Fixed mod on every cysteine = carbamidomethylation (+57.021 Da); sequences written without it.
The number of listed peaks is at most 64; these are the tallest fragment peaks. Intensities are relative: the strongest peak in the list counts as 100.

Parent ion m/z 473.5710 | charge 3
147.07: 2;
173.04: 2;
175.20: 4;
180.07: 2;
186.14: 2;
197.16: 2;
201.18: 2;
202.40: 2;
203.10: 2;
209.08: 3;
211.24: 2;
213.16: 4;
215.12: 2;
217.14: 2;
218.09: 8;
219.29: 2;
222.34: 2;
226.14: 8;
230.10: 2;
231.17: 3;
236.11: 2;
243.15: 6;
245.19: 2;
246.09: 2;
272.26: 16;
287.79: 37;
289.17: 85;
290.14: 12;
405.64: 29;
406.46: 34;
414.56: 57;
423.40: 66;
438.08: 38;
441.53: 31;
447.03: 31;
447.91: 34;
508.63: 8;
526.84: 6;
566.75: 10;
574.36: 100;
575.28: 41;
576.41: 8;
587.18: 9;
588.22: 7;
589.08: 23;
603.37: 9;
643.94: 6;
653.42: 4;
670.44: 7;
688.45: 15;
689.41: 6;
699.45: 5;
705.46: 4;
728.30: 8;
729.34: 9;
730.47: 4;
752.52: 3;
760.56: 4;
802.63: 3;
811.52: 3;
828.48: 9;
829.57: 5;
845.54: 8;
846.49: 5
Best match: NKTENTR[Deamidated]LGDNR
Confidence: medium, 80%
Could also be: NKTEN[Deamidated]TRLGDNR (very low, 15%)
Neutral mass: 1417.691 Da
Explained peaks for the leading candidate:
147.07: 2 none;
173.04: 2 none;
175.20: 4 y1;
180.07: 2 none;
186.14: 2 none;
197.16: 2 none;
201.18: 2 none;
202.40: 2 none;
203.10: 2 none;
209.08: 3 none;
211.24: 2 none;
213.16: 4 none;
215.12: 2 none;
217.14: 2 none;
218.09: 8 none;
219.29: 2 none;
222.34: 2 none;
226.14: 8 b2-NH3;
230.10: 2 none;
231.17: 3 y4++;
236.11: 2 none;
243.15: 6 b2;
245.19: 2 none;
246.09: 2 none;
272.26: 16 y2-NH3 or y7-H2O+++;
287.79: 37 y5++;
289.17: 85 y2;
290.14: 12 none;
405.64: 29 none;
406.46: 34 none;
414.56: 57 none;
423.40: 66 b7++;
438.08: 38 none;
441.53: 31 none;
447.03: 31 none;
447.91: 34 none;
508.63: 8 b9++;
526.84: 6 none;
566.75: 10 none;
574.36: 100 y5;
575.28: 41 y5 isotope;
576.41: 8 none;
587.18: 9 b5;
588.22: 7 none;
589.08: 23 y10++;
603.37: 9 none;
643.94: 6 none;
653.42: 4 none;
670.44: 7 b6-H2O;
688.45: 15 b6;
689.41: 6 b6 isotope;
699.45: 5 none;
705.46: 4 none;
728.30: 8 none;
729.34: 9 none;
730.47: 4 none;
752.52: 3 none;
760.56: 4 none;
802.63: 3 none;
811.52: 3 none;
828.48: 9 b7-NH3;
829.57: 5 b7-NH3 isotope;
845.54: 8 b7;
846.49: 5 b7 isotope

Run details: Enzymatic digestion was performed using trypsin. Tandem mass spectra were obtained on LTQ Orbitrap Velos. Fragment tolerance: 0.5 m/z.